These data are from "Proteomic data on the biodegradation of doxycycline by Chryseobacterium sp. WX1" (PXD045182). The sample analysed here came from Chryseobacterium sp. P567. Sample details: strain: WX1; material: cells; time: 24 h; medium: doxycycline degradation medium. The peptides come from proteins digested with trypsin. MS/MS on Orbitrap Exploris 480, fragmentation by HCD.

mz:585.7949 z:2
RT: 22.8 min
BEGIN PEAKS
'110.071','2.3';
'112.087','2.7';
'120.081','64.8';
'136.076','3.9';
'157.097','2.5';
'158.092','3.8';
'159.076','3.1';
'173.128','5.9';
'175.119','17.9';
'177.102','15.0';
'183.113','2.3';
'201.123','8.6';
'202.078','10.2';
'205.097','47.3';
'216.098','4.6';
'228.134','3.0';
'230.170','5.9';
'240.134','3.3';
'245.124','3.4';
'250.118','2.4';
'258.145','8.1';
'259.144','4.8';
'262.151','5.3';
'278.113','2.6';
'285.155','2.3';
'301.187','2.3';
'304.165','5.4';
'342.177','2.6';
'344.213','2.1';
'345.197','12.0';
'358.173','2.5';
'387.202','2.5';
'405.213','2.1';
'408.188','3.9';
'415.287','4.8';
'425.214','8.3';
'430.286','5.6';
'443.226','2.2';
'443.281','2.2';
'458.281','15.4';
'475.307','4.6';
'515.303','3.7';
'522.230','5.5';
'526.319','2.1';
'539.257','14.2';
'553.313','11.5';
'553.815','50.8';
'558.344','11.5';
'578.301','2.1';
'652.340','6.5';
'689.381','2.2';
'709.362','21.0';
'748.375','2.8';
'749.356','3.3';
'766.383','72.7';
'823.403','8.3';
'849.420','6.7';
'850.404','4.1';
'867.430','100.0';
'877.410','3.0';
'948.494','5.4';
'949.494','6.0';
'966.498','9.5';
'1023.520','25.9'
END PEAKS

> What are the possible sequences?
FGVTGGLNYSR
Chance of being right: 90%
Close rivals: nothing close

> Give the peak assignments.
175.119 is y1 | 262.151 is y2 | 425.214 is y3 | 539.257 is y4 | 652.340 is y5 | 709.362 is y6 | 766.383 is y7 | 867.430 is y8 | 966.498 is y9 | 1023.520 is y10 | 205.097 is b2 | 304.165 is b3 | 405.213 is b4 | 158.092 is y1-NH3 | 245.124 is y2-NH3 | 408.188 is y3-NH3 | 522.230 is y4-NH3 | 748.375 is y7-H2O | 749.356 is y7-NH3 | 849.420 is y8-H2O | 850.404 is y8-NH3 | 948.494 is y9-H2O | 387.202 is b4-H2O | 177.102 is a2 | 157.097 is int GV | 159.076 is int TG | 173.128 is int VT-CO | 183.113 is int VT-H2O | 201.123 is int VT | 216.098 is int TGG | 228.134 is int LN | 240.134 is int GVT-H2O | 250.118 is int NY-CO | 258.145 is int GVT | 278.113 is int NY | 285.155 is int GLN | 342.177 is int GGLN | 112.087 is immonium R-NH3 | 120.081 is immonium F | 136.076 is immonium Y | 949.494 is y9-H2O isotope

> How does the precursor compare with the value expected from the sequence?
Since the calculated m/z is 585.7987, the error works out to -6.6 ppm.

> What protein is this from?
PorT family protein (EU348_04925, A0A411DJL2, Chryseobacterium indologenes), residues 27 to 37.

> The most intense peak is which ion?
You are looking at y8 at m/z 867.430, which corresponds to the last 8 residues (TGGLNYSR), charge 1+.